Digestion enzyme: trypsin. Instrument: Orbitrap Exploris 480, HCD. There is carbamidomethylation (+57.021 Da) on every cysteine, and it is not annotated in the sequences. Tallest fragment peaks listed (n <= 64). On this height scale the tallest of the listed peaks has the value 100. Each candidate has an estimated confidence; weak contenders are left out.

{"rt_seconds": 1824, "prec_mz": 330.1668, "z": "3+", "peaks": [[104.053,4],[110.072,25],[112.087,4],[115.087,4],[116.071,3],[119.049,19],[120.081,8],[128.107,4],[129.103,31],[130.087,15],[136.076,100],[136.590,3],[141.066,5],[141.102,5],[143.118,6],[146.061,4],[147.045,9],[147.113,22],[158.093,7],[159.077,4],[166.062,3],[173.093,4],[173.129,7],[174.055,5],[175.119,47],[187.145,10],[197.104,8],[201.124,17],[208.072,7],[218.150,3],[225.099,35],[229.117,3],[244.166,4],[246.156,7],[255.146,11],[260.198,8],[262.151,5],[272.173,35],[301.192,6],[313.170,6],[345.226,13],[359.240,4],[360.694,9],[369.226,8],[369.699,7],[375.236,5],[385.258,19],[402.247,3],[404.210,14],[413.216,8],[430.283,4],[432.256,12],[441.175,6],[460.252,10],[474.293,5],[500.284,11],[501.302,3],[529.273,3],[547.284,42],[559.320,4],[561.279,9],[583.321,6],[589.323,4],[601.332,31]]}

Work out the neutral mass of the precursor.
Result 987.479 Da; calc: (m/z − 1.00728) × 3.

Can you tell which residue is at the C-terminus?
R = arginine.

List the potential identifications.
1. YSHTDLPR | 0.99

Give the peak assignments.
- immonium H, 110.072
- immonium R-NH3, 112.087
- immonium Y, 136.076
- y_2++, 136.590
- y_1-NH3, 158.093
- y_1, 175.119
- int. SH-CO, 197.104
- int. DL-CO, 201.124
- int. SH, 225.099
- int. DL, 229.117
- y_2-NH3, 255.146
- y_2, 272.173
- y_6-H2O++, 360.694
- y_6++, 369.699
- y_3, 385.258
- y_7-H2O++, 404.210
- y_7++, 413.216
- int. SHTD, 441.175
- y_4, 500.284
- y_5-H2O, 583.321
- y_5, 601.332

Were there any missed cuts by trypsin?
No missed cleavages.